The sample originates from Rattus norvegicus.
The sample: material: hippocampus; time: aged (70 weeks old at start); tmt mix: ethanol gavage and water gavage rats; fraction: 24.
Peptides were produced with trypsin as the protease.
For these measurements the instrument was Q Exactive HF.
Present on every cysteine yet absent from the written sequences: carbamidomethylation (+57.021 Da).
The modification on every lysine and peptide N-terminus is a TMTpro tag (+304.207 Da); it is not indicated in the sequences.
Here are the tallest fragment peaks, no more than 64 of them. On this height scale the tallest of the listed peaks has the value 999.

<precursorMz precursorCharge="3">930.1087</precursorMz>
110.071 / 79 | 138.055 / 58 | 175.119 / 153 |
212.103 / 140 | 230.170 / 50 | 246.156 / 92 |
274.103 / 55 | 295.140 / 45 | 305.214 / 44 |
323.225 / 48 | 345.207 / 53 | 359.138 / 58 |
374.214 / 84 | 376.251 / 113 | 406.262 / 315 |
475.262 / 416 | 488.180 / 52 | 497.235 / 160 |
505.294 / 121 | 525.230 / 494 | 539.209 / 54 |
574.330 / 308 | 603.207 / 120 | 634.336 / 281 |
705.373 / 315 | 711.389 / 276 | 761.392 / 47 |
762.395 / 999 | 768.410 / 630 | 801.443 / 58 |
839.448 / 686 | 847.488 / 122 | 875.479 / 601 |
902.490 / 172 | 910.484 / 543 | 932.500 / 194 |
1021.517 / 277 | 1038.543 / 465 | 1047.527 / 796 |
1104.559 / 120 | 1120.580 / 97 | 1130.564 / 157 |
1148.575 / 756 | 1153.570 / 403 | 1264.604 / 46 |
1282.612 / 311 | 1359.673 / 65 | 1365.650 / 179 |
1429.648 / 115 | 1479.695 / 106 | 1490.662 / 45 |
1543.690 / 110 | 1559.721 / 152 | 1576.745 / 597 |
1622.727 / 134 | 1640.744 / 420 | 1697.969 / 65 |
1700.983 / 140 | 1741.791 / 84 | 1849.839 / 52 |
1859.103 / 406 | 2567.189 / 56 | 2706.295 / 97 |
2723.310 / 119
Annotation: 110.071 [imm(H)] | 175.119 [y(1)] | 212.103 [internal PN] | 246.156 [y(2)] | 274.103 [internal GDT] | 305.214 [tag ion] | 359.138 [internal PNM(+15.99)] | 374.214 [y(3)] | 376.251 [b(1)] | 475.262 [y(4)] | 488.180 [internal PNM(+15.99)E] | 505.294 [b(2)] | 574.330 [y(5)] | 603.207 [internal PNM(+15.99)ED] | 634.336 [b(3)] | 705.373 [b(4)] | 711.389 [y(6)] | 762.395 [b(5)] | 768.410 [y(7)] | 839.448 [y(8)] | 847.488 [a(6)] | 875.479 [b(6)] | 910.484 [y(9)] | 932.500 [b(7)] | 1021.517 [y(10)-NH3] | 1038.543 [y(10)] | 1047.527 [b(8)] | 1120.580 [a(9)] | 1130.564 [b(9)-H2O] | 1148.575 [b(9)] | 1153.570 [y(11)] | 1264.604 [y(12)-H2O] | 1282.612 [y(12)] | 1359.673 [b(11)] | 1365.650 [y(13)-CH4SO] | 1429.648 [y(13)] | 1479.695 [y(14)-CH4SO] | 1543.690 [y(14)] | 1576.745 [y(15)-CH4SO] | 1622.727 [y(15)-H2O] | 1640.744 [y(15)] | 1741.791 [y(16)] | 1849.839 [y(18)-CH4SO]
Peptide: AEEAGIGDTPNM(+15.99)EDQAAGHVTQAR
Certainty: 0.99
Monoisotopic mass: 2787.3054 Da
Precursor mass error: -0.4 ppm
Explained intensity: 81%
Bonds covered: 23 of 23
Neutral mass: 2787.304 Da
Order not fixed by the main ion series: none